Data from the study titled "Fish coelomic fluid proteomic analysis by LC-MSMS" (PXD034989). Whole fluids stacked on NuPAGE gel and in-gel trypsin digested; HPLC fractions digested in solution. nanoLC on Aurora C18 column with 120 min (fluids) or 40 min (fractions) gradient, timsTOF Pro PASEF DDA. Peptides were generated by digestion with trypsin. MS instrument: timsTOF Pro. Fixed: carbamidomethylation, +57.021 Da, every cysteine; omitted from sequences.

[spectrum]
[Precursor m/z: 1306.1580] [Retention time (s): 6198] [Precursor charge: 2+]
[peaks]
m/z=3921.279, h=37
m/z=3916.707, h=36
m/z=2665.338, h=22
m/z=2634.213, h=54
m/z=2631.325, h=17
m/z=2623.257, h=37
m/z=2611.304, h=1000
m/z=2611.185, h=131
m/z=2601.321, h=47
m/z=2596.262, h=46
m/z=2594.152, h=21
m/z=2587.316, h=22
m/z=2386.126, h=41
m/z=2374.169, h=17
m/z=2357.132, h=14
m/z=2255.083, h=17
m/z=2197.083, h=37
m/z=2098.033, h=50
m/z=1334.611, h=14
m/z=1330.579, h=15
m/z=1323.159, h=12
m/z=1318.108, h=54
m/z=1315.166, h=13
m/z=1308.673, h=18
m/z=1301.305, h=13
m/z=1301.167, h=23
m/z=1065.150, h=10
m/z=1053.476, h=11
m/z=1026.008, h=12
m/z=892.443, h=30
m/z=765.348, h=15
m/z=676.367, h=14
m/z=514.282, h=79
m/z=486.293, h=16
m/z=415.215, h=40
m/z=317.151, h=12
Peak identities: 676.367 = y5 | 892.443 = y7 +ES | 2098.033 = y17 | 2197.083 = y18 +V | 415.215 = b4 | 514.282 = b5 +V | 486.293 = a5 | 2611.304 = prec
Sequence: SDLVVPDEYFLLQTVESWITEK - 60%
Observed mass: 2610.301 Da